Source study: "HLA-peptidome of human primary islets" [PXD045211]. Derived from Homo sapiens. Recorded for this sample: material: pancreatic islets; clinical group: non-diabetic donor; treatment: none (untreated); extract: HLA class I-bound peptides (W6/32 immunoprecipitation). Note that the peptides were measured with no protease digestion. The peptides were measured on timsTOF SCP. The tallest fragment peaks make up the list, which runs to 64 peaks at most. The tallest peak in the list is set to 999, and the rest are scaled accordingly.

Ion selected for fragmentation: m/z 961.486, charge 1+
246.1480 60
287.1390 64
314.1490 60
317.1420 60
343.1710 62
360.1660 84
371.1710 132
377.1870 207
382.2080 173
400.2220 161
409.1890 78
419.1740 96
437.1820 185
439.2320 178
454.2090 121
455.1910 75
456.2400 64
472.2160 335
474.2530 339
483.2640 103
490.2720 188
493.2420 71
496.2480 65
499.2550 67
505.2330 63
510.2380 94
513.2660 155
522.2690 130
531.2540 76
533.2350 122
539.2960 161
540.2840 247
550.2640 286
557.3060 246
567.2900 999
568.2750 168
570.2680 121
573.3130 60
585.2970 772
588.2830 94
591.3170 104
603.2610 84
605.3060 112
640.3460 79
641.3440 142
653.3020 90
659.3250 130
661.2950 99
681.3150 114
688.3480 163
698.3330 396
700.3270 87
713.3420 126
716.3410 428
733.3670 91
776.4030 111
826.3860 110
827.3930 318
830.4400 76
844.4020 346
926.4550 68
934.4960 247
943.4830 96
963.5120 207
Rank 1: GQGQTIMQV 99%
Mods: none
Share of listed intensity explained: 51%
Backbone bonds with an ion: 6 of 8
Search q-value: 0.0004
Order not shown by the fragments: G1-Q2, G3-Q4
Peaks accounted for: {"y2 +QV": 246.1480, "y3 +M": 377.1870, "y4 +I": 490.2720, "y5 +T": 591.3170, "y7 +GQ": 776.4030, "b4": 371.1710, "b5 +T": 472.2160, "b6 +I": 585.2970, "b7 +M": 716.3410, "b8 +Q": 844.4020, "y5-H2O": 573.3130, "b5-H2O": 454.2090, "b5-NH3": 455.1910, "b6-H2O": 567.2900, "b6-NH3": 568.2750, "b7-H2O": 698.3330, "b8-H2O": 826.3860, "a4": 343.1710, "a6": 557.3060, "a7": 688.3480, "parent-H2O": 943.4830, "internal GQT": 287.1390, "internal QGQ": 314.1490, "internal GQTI": 400.2220}